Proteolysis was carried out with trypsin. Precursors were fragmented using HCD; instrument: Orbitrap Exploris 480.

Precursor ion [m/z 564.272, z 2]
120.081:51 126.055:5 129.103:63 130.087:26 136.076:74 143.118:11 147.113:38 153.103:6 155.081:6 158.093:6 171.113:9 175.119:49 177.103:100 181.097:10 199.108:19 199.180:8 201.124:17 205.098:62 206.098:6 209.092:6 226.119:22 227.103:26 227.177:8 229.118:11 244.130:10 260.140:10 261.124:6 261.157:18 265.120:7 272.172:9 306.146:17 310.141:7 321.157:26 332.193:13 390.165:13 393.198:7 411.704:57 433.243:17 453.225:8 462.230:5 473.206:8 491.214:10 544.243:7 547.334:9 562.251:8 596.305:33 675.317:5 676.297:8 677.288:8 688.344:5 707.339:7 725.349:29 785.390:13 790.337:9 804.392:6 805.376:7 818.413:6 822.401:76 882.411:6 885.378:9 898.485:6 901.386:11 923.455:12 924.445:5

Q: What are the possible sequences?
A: GFTPEYTANK [99%]

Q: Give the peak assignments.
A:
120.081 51 imm(F)
126.055 5 unknown
129.103 63 y1-H2O
130.087 26 y1-NH3
136.076 74 imm(Y)
143.118 11 unknown
147.113 38 y1
153.103 6 unknown
155.081 6 unknown
158.093 6 unknown
171.113 9 internal TP-CO
175.119 49 unknown
177.103 100 a2
181.097 10 internal TP-H2O
199.108 19 internal TP
199.180 8 unknown
201.124 17 unknown
205.098 62 b2
206.098 6 b2 isotope
209.092 6 internal PE-H2O
226.119 22 unknown
227.103 26 internal PE
227.177 8 unknown
229.118 11 unknown
244.130 10 y2-NH3
260.140 10 unknown
261.124 6 unknown
261.157 18 y2
265.120 7 internal YT
272.172 9 unknown
306.146 17 b3
310.141 7 unknown
321.157 26 unknown
332.193 13 y3
390.165 13 internal PEY
393.198 7 unknown
411.704 57 y7^2+
433.243 17 y4
453.225 8 y8-H2O^2+
462.230 5 y8^2+
473.206 8 unknown
491.214 10 internal TPEY
544.243 7 unknown
547.334 9 unknown
562.251 8 internal PEYTA
596.305 33 y5
675.317 5 unknown
676.297 8 internal PEYTAN
677.288 8 unknown
688.344 5 unknown
707.339 7 y6-H2O
725.349 29 y6
785.390 13 unknown
790.337 9 unknown
804.392 6 y7-H2O
805.376 7 y7-NH3
818.413 6 unknown
822.401 76 y7
882.411 6 unknown
885.378 9 unknown
898.485 6 unknown
901.386 11 unknown
923.455 12 y8
924.445 5 unknown

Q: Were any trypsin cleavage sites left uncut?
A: None were missed.